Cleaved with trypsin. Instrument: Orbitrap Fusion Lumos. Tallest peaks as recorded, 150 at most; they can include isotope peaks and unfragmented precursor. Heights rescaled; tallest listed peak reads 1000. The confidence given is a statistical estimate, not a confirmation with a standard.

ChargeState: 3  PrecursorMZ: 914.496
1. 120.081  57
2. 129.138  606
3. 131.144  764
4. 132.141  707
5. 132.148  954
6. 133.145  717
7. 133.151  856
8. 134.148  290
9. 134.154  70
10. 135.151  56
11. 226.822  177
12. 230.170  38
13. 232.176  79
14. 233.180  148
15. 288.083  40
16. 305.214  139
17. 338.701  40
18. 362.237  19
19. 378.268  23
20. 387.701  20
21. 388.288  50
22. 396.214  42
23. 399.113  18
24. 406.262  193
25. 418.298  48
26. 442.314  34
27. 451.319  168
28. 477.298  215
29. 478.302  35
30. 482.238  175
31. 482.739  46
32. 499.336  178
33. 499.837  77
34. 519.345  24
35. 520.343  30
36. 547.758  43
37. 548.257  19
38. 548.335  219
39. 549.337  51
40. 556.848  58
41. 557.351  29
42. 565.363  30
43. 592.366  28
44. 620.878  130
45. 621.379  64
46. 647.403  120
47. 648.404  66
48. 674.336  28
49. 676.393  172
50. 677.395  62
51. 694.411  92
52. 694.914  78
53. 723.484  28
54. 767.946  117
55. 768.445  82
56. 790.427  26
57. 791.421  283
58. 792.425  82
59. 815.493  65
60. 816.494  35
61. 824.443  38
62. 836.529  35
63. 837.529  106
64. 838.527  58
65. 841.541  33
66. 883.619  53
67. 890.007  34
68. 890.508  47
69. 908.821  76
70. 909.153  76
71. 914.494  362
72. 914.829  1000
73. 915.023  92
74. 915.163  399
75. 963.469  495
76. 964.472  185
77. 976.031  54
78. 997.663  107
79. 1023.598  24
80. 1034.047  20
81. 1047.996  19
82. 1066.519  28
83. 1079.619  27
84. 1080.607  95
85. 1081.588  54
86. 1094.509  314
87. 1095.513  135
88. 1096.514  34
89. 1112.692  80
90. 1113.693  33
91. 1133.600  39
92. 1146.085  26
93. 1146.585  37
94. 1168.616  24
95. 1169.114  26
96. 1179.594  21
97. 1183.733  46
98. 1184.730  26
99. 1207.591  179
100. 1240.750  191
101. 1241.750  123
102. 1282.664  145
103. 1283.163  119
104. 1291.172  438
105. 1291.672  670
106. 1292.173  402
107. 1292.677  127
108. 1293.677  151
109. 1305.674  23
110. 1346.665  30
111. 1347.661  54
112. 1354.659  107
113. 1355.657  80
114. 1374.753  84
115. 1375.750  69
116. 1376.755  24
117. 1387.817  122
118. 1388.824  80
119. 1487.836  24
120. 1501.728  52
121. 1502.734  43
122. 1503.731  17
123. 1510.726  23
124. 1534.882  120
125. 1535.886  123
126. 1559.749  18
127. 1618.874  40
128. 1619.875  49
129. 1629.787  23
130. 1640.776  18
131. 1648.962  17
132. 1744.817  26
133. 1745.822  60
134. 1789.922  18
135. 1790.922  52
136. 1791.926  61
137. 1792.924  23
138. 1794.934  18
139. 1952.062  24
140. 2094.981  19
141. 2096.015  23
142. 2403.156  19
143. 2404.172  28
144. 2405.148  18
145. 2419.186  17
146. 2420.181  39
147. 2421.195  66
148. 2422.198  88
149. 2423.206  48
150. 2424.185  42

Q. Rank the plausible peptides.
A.
1) [TMTpro]-TAAQDGDMIFFGADNK[TMTpro]K[TMTpro] | high

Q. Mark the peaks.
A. 120.081 imm. F | 129.138 reporter ion | 131.144 reporter ion | 132.141 reporter ion | 132.148 reporter ion | 133.145 reporter ion | 133.151 reporter ion | 134.148 reporter ion | 134.154 reporter ion | 135.151 reporter ion | 288.083 internal DGD | 305.214 intact tag | 378.268 a1 | 406.262 b1 | 442.314 y2++ | 451.319 y1 | 477.298 b2 | 478.302 b2 iso1 | 499.336 y3++ | 499.837 y3++ iso1 | 520.343 a3 | 548.335 b3 | 549.337 b3 iso1 | 556.848 y4++ | 557.351 y4++ iso1 | 592.366 y5++ | 620.878 y6++ | 621.379 y6++ iso1 | 676.393 b4 | 677.395 b4 iso1 | 694.411 y7++ | 694.914 y7++ iso1 | 767.946 y8++ | 768.445 y8++ iso1 | 791.421 b5 | 792.425 b5 iso1 | 883.619 y2 | 890.007 y10++ | 890.508 y10++ iso1 | 908.821 prec-NH3+++ | 909.153 prec-NH3+++ iso1 | 914.494 prec+++ | 914.829 prec+++ iso1 | 915.163 prec+++ iso2 | 963.469 b7 | 964.472 b7 iso1 | 976.031 y12++ | 997.663 y3 | 1066.519 a8 | 1094.509 b8 | 1095.513 b8 iso1 | 1096.514 b8 iso2 | 1112.692 y4 | 1113.693 y4 iso1 | 1146.085 b16++ | 1146.585 b16++ iso1 | 1168.616 y16++ | 1169.114 y16++ iso1 | 1179.594 a9 | 1183.733 y5 | 1184.730 y5 iso1 | 1207.591 b9 | 1240.750 y6 | 1241.750 y6 iso1 | 1354.659 b10 | 1355.657 b10 iso1 | 1387.817 y7 | 1388.824 y7 iso1 | 1501.728 b11 | 1502.734 b11 iso1 | 1503.731 b11 iso2 | 1534.882 y8 | 1535.886 y8 iso1 | 1629.787 b13 | 1744.817 b14
Likely also present: [TMTpro]-ITQPAWTEYHEQQFGQFVAR (3+, m/z 914.13): 519.345 b2 | 647.403 b3 | 815.493 b5 | 824.443 y7 | 1346.665 y11